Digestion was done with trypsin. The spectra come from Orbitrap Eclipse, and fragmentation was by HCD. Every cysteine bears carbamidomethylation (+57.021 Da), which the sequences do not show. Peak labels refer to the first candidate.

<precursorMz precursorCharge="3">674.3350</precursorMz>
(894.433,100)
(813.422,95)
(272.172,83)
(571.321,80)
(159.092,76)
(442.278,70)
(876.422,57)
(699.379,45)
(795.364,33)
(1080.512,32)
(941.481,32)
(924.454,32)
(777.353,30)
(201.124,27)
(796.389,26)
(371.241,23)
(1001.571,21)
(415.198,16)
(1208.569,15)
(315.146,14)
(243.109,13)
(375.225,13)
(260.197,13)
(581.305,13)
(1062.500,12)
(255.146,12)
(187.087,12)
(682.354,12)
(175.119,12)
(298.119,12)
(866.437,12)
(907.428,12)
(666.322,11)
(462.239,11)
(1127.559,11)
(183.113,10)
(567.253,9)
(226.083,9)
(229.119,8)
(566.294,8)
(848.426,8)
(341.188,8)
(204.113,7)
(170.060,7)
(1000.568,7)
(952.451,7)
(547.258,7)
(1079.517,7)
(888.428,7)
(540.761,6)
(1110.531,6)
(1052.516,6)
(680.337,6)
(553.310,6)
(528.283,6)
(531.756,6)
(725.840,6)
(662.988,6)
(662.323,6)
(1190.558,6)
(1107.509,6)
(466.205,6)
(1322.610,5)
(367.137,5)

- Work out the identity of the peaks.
  175.119 is y1 +R, 272.172 is y2 +P, 371.241 is y3 +V, 442.278 is y4 +A, 571.321 is y5 +E, 699.379 is y6 +Q, 813.422 is y7 +N, 941.481 is y8 +Q, 1127.559 is y9 +W, 229.119 is b2 +EV, 566.294 is b5 +SLH, 680.337 is b6 +N, 795.364 is b7 +D, 894.433 is b8 +V, 1080.512 is b9 +W, 540.761 is b9++, 1208.569 is b10 +Q, 1322.610 is b11 +N, 725.840 is b12++ +Q, 255.146 is y2-NH3, 553.310 is y5-H2O, 682.354 is y6-NH3, 341.188 is y6-H2O++, 796.389 is y7-NH3, 924.454 is y8-NH3, 462.239 is y8-H2O++, 1110.531 is y9-NH3, 888.428 is y15-NH3++, 662.323 is b6-H2O, 777.353 is b7-H2O, 876.422 is b8-H2O, 1062.500 is b9-H2O, 531.756 is b9-H2O++, 1190.558 is b10-H2O, 201.124 is a2, 866.437 is a8, 1052.516 is a9, 243.109 is internal QN, 315.146 is internal WQ, 367.137 is internal HND, 466.205 is internal HNDV, 159.092 is immonium W

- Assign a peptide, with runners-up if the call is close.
  EVSLHNDVWQNQEAVPR, probability 99%